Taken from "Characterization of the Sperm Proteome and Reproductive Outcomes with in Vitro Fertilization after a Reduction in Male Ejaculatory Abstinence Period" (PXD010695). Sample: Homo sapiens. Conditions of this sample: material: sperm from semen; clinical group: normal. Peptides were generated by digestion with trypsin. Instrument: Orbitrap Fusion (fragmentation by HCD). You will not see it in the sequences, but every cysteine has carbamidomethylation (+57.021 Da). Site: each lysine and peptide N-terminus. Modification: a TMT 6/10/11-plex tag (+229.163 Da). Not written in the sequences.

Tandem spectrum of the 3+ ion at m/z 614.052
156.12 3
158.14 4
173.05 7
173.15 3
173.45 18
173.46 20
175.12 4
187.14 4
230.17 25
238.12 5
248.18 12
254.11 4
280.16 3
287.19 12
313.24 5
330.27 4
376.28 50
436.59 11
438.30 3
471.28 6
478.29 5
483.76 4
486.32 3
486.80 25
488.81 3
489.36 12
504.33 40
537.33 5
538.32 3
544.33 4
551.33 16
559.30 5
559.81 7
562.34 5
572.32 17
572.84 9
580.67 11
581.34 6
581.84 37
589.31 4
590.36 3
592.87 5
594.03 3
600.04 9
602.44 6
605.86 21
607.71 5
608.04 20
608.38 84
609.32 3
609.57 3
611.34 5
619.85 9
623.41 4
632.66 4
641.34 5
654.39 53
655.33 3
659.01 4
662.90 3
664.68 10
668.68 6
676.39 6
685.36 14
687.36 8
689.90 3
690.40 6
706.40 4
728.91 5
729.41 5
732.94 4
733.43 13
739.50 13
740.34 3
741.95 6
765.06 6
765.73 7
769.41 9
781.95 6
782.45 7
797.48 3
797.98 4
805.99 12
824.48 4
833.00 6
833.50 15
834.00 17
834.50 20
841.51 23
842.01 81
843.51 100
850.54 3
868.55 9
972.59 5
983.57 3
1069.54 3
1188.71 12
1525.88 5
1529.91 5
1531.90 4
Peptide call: NKRDEHLLK (99%)
Modifications: only the fixed ones
Monoisotopic mass: 1839.1299 Da
Intensity explained: 26%
Cleavages seen: 6 of 8
Precursor neutral mass: 1839.134 Da
Order not fixed by the main ion series: N1-R3
Peak identities: 230.17: tag ion, 376.28: y1, 478.29: b4-NH3^2, 486.80: b4^2, 489.36: y2, 551.33: b5^2, 602.44: y3, 608.04: parent-H2O^3, 608.38: parent-NH3^3, 611.34: b6-NH3^2, 619.85: b6^2, 676.39: b7^2, 732.94: b8^2, 739.50: y4, 850.54: y5-H2O, 868.55: y5, 972.59: b4, 983.57: y6